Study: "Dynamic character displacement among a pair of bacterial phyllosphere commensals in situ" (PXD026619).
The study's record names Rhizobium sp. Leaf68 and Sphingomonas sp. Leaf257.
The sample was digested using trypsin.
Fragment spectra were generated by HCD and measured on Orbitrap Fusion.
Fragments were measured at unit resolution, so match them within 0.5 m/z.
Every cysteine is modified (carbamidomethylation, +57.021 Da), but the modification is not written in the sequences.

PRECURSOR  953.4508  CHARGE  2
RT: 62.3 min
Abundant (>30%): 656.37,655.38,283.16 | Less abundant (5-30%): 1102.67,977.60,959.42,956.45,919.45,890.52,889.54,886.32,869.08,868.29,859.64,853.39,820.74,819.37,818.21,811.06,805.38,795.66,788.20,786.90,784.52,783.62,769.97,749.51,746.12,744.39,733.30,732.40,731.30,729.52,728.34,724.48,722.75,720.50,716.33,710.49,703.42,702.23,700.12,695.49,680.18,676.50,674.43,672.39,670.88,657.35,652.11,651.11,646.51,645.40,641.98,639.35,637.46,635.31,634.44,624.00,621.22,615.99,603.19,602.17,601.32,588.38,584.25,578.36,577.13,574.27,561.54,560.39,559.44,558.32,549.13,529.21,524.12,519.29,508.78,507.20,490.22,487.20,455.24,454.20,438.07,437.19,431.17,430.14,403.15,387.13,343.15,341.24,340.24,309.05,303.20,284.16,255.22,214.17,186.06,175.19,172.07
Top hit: GNPGQFFGPDAYPPSAQR
P(correct): 0.99
Precursor neutral mass: 1904.887 Da
Marked peaks:
172.07: b2
175.19: y1
303.20: y2
309.05: b4-NH3
437.19: b5-NH3
454.20: b5
558.32: y5
584.25: b6-NH3
601.32: b6
637.46: y6-H2O
655.38: y6
656.37: y6 isotope
731.30: b7-NH3
732.40: b7-NH3 isotope
805.38: b8
889.54: y8